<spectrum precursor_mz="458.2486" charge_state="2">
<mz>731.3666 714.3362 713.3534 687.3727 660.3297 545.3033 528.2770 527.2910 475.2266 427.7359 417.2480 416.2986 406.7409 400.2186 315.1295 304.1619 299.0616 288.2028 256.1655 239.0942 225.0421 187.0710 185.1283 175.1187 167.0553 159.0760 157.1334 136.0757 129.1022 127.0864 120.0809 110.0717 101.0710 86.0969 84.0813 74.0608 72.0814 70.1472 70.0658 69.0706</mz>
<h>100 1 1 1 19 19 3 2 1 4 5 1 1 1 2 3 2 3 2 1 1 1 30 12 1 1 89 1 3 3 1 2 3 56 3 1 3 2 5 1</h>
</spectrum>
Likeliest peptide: AIADQLER
Estimated confidence: almost certain, 99%
Mods: none; Monoisotopic mass: 914.4821 Da; Mass error: +0.5 ppm; Backbone bonds with an ion: 6 of 7; Precursor neutral mass: 914.483 Da
Assignments:
y_1	175.1187
y_2	304.1619
y_3	417.2480
y_4	545.3033
y_5	660.3297
y_6	731.3666
b_2	185.1283
b_3	256.1655
y_3-NH3	400.2186
y_4-H2O	527.2910
y_4-NH3	528.2770
y_6-H2O	713.3534
y_6-NH3	714.3362
a_2	157.1334
internal-AD-CO	159.0760
internal-AD	187.0710
internal-ADQ	315.1295
imm(L/I)	86.0969
imm(Q)	101.0710

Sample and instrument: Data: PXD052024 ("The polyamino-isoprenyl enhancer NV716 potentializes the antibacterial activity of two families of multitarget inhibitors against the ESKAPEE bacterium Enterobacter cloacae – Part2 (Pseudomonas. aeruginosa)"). Source organism: Pseudomonas aeruginosa BWHPSA046. Target proteins of the cyclophostin/cyclipostin analog inhibitor probe CyC32yne were captured from a total lysate of Pseudomonas aeruginosa PAO1 by click-chemistry activity-based protein profiling. Probe-treated lysate was compared with a DMSO control lysate by label-free proteomics. The sample: strain: PAO1; material: total cell lysate; extract: streptavidin enrichment of desthiobiotin-clicked proteins. The proteins had been digested by trypsin. Instrument | Q Exactive Plus. Charge deconvolution was applied to those fragments whose charge was readable.